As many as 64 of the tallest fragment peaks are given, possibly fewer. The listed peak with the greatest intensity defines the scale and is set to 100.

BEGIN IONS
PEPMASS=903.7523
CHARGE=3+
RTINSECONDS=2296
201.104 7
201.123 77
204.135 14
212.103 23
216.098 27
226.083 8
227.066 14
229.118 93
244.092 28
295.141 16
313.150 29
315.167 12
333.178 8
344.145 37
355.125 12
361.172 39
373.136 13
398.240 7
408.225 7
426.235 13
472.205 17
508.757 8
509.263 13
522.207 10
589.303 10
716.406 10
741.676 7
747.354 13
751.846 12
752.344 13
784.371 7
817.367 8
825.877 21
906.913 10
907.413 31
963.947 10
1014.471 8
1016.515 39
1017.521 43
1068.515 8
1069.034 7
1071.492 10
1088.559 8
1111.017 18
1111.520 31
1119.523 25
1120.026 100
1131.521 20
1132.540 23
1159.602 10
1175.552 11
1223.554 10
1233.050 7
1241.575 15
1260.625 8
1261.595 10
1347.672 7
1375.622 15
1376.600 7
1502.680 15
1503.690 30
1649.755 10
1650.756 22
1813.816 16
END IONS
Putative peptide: VEDQPNTLYFGANEN(+0.98)GNEAGRVEGK (moderate, 80%) / VEDQPNTLYFGAN(+0.98)ENGNEAGRVEGK (very weak, 5%)
The doubt is over which residue is modified.
Protein's organism: Diaphorina citri
Observed mass: 2708.235 Da
Assigned peaks under the best match:
204.135 y2
333.178 y3
716.406 y7
1016.515 y10
508.757 y10^2+
1502.680 y15
751.846 y15^2+
1649.755 y16
906.913 y17^2+
1119.523 y21^2+
229.118 b2
344.145 b3
472.205 b4
315.167 y3-H2O
1111.017 y21-NH3^2+
201.123 a2
295.141 int PNT-H2O
313.150 int PNT
355.125 int EDQ-H2O
373.136 int EDQ
426.235 int PNTL
589.303 int PNTLY
752.344 y15^2+ isotope
1017.521 y10 isotope
1111.520 y21-NH3^2+ isotope

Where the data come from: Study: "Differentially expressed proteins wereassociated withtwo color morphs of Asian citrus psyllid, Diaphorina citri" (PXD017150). Sample organism: Diaphorina citri. The study compares protein profiles of blue and non-blue (gray and yellow) color morphs of the Asian citrus psyllid, which differ in flight capacity and in how efficiently they transmit the Huanglongbing-associated bacterium. It also asks how infection with that bacterium changes the abundance of immunity-related proteins in each morph. Proteins were digested with trypsin. Which instrument? Q Exactive.